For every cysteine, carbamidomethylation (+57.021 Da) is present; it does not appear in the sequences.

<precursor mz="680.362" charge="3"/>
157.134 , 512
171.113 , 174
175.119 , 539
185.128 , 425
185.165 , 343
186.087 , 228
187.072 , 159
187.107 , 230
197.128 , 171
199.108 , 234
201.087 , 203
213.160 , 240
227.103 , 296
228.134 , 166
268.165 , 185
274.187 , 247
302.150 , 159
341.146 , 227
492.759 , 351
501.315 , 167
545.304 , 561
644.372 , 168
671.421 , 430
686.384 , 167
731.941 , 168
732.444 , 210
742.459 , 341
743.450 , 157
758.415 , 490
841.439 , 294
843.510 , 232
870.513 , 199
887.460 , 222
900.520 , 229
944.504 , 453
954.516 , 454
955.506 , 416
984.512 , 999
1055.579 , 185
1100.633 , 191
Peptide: KPWMLAGGLTPENVGEAIR 90%
Modified residues: none
Share of listed intensity explained: 41%
Backbone bonds with an ion: 8 of 18
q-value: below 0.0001
Protein match: N-(5'-phosphoribosyl)anthranilate isomerase (trpF, Q5LV96)
Location: 163-181
Neutral mass: 2038.064 Da
Order not fixed by the main ion series: K1-G8, G15-I18
Fragment annotation: 175.119 = y1 | 186.087 = int. AGG | 228.134 = int. GGL | 341.146 = int. PEN | 492.759 = y9++ | 545.304 = y5 | 644.372 = y6 | 758.415 = y7 | 841.439 = b8 | 887.460 = y8 | 954.516 = b9 | 984.512 = y9 | 1055.579 = b10
Probable co-eluting peptide: VLADLEGANADQTAGINIVR (3+), giving 213.160 = b2 | 274.187 = y2 | 501.315 = y4 | 671.421 = y6 | 742.459 = y7 | 843.510 = y8

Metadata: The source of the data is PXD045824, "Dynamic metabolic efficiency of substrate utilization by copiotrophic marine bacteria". Organisms in this study: Alteromonas macleodii and Ruegeria pomeroyi DSS-3. Sample conditions: strain: DSS-3; material: cells; medium: glucose + acetate. The proteins had been digested by trypsin. For these measurements the instrument was Orbitrap Fusion.